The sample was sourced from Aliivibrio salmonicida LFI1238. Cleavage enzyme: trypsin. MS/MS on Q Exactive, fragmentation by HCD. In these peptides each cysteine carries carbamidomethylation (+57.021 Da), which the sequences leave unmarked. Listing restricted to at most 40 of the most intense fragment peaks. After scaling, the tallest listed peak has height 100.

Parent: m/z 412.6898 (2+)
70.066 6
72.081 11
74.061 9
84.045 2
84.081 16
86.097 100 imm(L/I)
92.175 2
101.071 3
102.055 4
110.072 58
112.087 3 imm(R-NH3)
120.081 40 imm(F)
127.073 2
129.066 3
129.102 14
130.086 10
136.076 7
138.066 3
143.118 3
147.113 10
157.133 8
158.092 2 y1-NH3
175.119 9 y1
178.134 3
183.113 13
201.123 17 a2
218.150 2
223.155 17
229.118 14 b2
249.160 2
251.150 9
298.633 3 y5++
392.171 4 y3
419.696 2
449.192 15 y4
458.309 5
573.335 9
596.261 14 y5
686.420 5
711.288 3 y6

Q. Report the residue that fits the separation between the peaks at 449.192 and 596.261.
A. The match is phenylalanine (F): gap 147.069, residue mass 147.068.

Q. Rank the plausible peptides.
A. LDFGGCR
Confidence in the match: 0.99
Close rivals: none

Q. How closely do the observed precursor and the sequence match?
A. With a calculated m/z of 412.6896, the error comes to +0.5 ppm.